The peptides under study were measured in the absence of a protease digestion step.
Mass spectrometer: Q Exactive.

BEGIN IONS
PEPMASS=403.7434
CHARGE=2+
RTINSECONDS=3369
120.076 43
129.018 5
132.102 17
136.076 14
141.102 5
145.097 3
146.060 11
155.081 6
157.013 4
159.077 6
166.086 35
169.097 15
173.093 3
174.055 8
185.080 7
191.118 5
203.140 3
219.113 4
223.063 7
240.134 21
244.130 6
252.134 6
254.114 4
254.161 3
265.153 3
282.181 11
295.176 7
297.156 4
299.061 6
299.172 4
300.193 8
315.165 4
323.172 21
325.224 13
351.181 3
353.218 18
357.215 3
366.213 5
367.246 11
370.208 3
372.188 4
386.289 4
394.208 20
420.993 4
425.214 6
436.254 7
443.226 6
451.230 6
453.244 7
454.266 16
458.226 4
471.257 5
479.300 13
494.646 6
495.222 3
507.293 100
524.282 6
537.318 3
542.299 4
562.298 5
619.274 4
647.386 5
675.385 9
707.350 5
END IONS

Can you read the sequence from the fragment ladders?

The precursor is at m/z 403.7434, its charge is 2+, and its neutral mass is 805.472 Da.

y ladder as read from the C-terminus, with water plus a proton (19.018) as the base:
y1 132.102: +113.084 = L/I
y2 203.140: +71.038 = A
y3 300.193: +97.053 = P
y4 357.215: +57.022 = G
y5 454.266: +97.051 = P
Spacing between the final y ion and MH+: 352.21 = unidentified residues

b series, read from the N-terminus, beginning at a proton (1.007):
b2 169.097: +168.090 = perhaps A + P (order unknown)
b3 240.134: +71.037 = A
b4 353.218: +113.084 = L/I
b6 507.293: +154.075 = perhaps G + P (order unknown)
b8 675.385: +168.092 = perhaps A + P (order unknown)
Taking water and the last b ion from MH+ leaves 113.08 = L/I

So far the sequence reads <168.090>ALPGPAL, with masses in place of the unread parts. L stands for leucine or isoleucine, which have the same mass.

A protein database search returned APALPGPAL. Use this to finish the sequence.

- AP: calculated 168.090, observed 168.090
Its calculated mass is 805.470 Da, and the precursor gives 805.472.

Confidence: 99%
Annotation: {"507.293": "b6", "323.172": "internal-PGPA", "240.134": "b3", "353.218": "b4", "132.102": "y1", "454.266": "y5", "169.097": "b2", "479.300": "a6", "325.224": "a4", "282.181": "y3-H2O", "675.385": "b8", "300.193": "y3", "436.254": "internal-PALPG", "252.134": "internal-PGP", "141.102": "a2", "647.386": "a8", "357.215": "y4", "203.140": "y2"}